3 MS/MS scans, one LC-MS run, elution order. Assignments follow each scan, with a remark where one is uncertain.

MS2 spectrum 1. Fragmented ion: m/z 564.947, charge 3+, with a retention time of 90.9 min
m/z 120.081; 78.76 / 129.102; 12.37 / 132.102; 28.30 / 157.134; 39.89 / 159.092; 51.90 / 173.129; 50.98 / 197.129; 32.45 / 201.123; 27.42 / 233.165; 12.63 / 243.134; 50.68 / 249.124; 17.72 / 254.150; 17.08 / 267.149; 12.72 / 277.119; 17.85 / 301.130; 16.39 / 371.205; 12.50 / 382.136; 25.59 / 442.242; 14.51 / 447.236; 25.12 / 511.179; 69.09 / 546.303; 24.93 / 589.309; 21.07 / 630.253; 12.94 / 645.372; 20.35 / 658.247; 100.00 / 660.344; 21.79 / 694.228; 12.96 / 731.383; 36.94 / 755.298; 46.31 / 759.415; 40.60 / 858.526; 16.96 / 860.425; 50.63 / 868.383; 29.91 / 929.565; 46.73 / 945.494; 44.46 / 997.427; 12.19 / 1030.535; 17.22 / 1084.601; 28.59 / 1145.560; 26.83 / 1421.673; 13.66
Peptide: GTIFEN(deam)GIEAAFASHK - 0.98
Precursor neutral mass: 1691.819 Da; Order taken from the database: G1-I3, F4-E5, G7-I8, S14-K16
Assignments:
120.081: imm(F)
860.425: y8
731.383: y7
1145.560: y11
660.344: y6
589.309: y5
1030.535: y10
254.150: b3-H2O
442.242: y4
1421.673: y13
267.149: y2-NH3
371.205: y3
129.102: y1-H2O

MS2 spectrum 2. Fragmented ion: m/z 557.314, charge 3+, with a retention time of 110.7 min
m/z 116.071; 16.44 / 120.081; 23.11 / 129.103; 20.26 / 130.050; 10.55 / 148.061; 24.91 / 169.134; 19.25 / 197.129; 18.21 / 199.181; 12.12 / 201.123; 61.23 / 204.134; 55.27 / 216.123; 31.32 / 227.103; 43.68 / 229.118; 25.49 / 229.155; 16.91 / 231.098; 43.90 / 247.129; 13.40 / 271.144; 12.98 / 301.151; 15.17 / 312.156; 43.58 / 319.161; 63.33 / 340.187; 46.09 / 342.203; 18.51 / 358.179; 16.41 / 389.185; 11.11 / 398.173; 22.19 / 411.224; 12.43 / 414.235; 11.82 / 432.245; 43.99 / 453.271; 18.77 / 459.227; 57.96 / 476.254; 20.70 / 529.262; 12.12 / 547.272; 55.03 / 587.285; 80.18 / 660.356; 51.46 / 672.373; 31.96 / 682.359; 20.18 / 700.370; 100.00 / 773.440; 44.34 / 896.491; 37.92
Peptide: TPLM(ox)QLPVLIDLN(deam)GK at M+1 - 0.55
Precursor neutral mass: 1668.920 Da (M+1 peak)
Assignments:
700.370: b6
587.285: b5
319.161: y3
201.123: int ID-CO
459.227: b4
204.134: y2
547.272: y5
660.356: y6
773.440: y7
432.245: y4
896.491: b8
672.373: a6
229.118: int ID
129.103: y1-H2O
682.359: b6-H2O
169.134: int PV-CO
342.203: int LID
197.129: int PV
358.179: int PLM(ox)
301.151: y3-H2O
529.262: y5-H2O
414.235: y4-H2O
389.185: int LM(ox)Q

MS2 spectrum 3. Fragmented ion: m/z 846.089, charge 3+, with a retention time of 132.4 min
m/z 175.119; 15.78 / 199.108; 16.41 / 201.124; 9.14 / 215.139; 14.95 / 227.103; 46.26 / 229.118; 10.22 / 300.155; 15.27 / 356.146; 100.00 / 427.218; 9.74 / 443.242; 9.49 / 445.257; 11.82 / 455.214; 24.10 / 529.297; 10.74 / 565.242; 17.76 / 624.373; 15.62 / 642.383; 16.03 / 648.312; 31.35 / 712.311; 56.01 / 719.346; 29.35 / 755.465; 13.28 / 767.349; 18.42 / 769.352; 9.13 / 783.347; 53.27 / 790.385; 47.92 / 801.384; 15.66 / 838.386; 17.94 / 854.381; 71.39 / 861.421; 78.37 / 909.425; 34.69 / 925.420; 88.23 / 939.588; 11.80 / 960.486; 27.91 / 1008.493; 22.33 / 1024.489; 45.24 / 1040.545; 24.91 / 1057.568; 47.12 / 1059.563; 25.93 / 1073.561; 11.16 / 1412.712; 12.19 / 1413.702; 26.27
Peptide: LLGASSLINGMPEEVVAAAFNM(ox)ER at M+1 - 0.90 or LLGASSLIN(deam)GMPEEVVAAAFNM(ox)ER - 0.10
Either deamidation, or the instrument picked a heavier isotope.
Precursor neutral mass: 2535.245 Da (M+1 peak); Order taken from the database: L1-S6, N9-M11, P12-E14, N21-E23
Assignments, taking the likeliest candidate:
356.146: int PEE
925.420: y8
861.421: y8-CH4SO
854.381: y7
712.311: y5
783.347: y6
790.385: y7-CH4SO
1057.568: b11
227.103: int PE
1024.489: y9
648.312: y5-CH4SO
719.346: y6-CH4SO
960.486: y9-CH4SO
1059.563: y10-CH4SO
1040.545: b11-NH3
455.214: int PEEV
565.242: y4
199.108: int PE-CO
642.383: b7
175.119: y1
624.373: b7-H2O
755.465: b8
1412.712: b14
529.297: b6
229.118: int EV
201.124: int SL

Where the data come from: Digestion of the proteins employed trypsin. Run on Q Exactive.